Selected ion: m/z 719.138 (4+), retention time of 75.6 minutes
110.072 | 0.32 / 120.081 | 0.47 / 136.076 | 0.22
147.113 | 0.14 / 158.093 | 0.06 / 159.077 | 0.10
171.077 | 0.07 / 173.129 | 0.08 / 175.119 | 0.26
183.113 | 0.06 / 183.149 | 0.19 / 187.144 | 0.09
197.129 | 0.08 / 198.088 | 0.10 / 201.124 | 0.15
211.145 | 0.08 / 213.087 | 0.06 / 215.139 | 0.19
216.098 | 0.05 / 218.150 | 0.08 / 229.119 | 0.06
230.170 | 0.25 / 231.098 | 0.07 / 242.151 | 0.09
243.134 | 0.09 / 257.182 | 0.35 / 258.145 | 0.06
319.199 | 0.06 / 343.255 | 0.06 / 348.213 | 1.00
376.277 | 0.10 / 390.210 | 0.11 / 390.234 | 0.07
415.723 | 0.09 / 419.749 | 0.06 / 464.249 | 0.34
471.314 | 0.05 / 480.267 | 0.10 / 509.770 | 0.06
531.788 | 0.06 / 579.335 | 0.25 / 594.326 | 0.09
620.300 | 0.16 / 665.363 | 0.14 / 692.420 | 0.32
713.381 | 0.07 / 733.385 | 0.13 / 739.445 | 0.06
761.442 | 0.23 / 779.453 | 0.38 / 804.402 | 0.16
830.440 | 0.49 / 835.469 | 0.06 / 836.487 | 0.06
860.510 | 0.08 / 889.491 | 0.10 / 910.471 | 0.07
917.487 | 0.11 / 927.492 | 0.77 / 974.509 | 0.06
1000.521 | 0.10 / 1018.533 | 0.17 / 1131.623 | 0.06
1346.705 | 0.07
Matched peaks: y1 (175.119), y3 (390.210), y5 (620.300), y6 (733.385), y7 (830.440), y7^2 (415.723), y8 (927.492), y8^2 (464.249), b7 (804.402), b8 (917.487), b9 (1018.533), b9^2 (509.770), b10 (1131.623), b13 (1346.705), y1-NH3 (158.093), y8-NH3 (910.471), b9-H2O (1000.521), a8 (889.491), internal-GTG-H2O (198.088), internal-GTG (216.098), internal-TGV (258.145), F immonium (120.081)
Match: FTLRDGNLTLGTGVVTSTLPPLTESQR (probable, 90%)
Chemical formula: C125H209N35O42; Explained intensity: 39%; Backbone bonds with an ion: 11 of 26; Observed mass: 2872.523 Da

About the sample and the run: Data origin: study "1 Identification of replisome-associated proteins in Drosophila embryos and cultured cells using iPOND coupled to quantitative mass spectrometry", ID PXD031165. The specimen is from Drosophila melanogaster. Conditions of this sample: extract: iPOND streptavidin pull-down of EdU-labelled nascent chromatin; multiplexed conditions: EdU pulse and thymidine chase replicates. Proteolytic enzyme: trypsin. Precursors were fragmented using HCD.